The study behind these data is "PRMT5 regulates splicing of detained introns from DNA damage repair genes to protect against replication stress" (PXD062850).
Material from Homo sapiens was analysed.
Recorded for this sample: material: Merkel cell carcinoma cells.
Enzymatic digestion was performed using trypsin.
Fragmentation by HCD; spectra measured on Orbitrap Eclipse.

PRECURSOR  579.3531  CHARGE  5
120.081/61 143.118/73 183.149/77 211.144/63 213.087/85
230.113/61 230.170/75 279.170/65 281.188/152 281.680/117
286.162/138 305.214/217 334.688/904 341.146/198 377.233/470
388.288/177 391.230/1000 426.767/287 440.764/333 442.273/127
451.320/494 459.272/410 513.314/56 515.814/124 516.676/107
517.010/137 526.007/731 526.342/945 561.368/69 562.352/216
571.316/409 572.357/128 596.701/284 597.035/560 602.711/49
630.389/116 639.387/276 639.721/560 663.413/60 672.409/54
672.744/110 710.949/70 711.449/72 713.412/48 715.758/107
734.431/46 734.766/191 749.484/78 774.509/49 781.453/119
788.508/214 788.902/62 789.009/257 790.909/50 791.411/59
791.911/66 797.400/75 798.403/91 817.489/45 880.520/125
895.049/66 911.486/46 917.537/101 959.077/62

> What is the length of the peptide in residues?
It has 17 residues.

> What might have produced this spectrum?
[TMTpro]-REVIDLLK[TMTpro]PDQVEGIQK[TMTpro]
Estimated confidence: very high

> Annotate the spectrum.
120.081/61[unassigned] 143.118/73[unassigned] 183.149/77[unassigned] 211.144/63[unassigned] 213.087/85[unassigned]
230.113/61[unassigned] 230.170/75[unassigned] 279.170/65[unassigned] 281.188/152[unassigned] 281.680/117[y2-17^2+]
286.162/138[unassigned] 305.214/217[intact tag] 334.688/904[unassigned] 341.146/198[internal PDQ] 377.233/470[unassigned]
388.288/177[unassigned] 391.230/1000[unassigned] 426.767/287[unassigned] 440.764/333[unassigned] 442.273/127[unassigned]
451.320/494[y1] 459.272/410[b5^2+] 513.314/56[unassigned] 515.814/124[b6^2+] 516.676/107[unassigned]
517.010/137[unassigned] 526.007/731[b8^3+] 526.342/945[b8^3+ iso1] 561.368/69[y2-18] 562.352/216[unassigned]
571.316/409[unassigned] 572.357/128[b7^2+] 596.701/284[b10^3+] 597.035/560[b10^3+ iso1] 602.711/49[unassigned]
630.389/116[unassigned] 639.387/276[b11^3+] 639.721/560[b11^3+ iso1] 663.413/60[unassigned] 672.409/54[b12^3+]
672.744/110[b12^3+ iso1] 710.949/70[unassigned] 711.449/72[unassigned] 713.412/48[unassigned] 715.758/107[unassigned]
734.431/46[b14^3+] 734.766/191[unassigned] 749.484/78[y4] 774.509/49[internal DLLK[TMTpro]] 781.453/119[unassigned]
788.508/214[b8^2+] 788.902/62[unassigned] 789.009/257[b8^2+ iso1] 790.909/50[unassigned] 791.411/59[unassigned]
791.911/66[unassigned] 797.400/75[unassigned] 798.403/91[unassigned] 817.489/45[unassigned] 880.520/125[unassigned]
895.049/66[unassigned] 911.486/46[unassigned] 917.537/101[b5] 959.077/62[unassigned]